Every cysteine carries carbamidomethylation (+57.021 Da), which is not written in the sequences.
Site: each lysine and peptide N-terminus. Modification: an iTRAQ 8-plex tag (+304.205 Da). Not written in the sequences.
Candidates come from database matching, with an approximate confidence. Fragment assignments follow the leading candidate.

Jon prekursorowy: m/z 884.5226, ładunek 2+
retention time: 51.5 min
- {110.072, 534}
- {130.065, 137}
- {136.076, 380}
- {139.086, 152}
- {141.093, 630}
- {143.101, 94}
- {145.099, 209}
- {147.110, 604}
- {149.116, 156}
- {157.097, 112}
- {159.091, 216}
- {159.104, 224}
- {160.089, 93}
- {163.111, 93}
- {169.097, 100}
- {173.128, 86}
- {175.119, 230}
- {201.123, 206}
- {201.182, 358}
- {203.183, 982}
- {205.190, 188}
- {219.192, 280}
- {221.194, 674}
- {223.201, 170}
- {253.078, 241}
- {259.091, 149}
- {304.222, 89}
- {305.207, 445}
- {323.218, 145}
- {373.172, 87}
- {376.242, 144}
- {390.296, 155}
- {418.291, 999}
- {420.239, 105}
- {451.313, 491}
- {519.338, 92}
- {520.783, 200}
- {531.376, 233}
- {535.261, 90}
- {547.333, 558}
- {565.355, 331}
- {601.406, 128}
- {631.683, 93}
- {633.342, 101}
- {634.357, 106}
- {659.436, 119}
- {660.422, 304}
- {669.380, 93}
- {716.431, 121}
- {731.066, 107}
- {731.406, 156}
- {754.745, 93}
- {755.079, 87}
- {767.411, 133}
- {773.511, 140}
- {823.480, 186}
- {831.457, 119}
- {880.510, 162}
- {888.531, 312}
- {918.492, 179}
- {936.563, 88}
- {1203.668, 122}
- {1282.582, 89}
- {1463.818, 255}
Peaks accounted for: y1+ +K at 451.313; y2+ +N at 565.355; y4+ +SD at 767.411; y5+ +L at 880.510; b1+ +L at 418.291; b2+ +E at 547.333; b3+ +I at 660.422; b4+ +L at 773.511; b5+ +D at 888.531; b8+ +LSD at 1203.668; a1+ at 390.296; a2+ at 519.338
Rank 1: LEILDLSDNK
Confidence: firm
Chemical formula: C64[13C]14H134N18[15N]2O25 | Precursor mass error: +3.8 ppm | Share of listed intensity explained: 26% | Bond coverage: 8 of 9 | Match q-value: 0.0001 | Precursor neutral mass: 1767.031 Da

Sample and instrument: Source organism: Penaeus vannamei. Experimental condition: material: hepatopancreas; treatment: white spot syndrome virus infection; time: 12 h post infection. The protease used was trypsin. Note that the instrument was Q Exactive HF.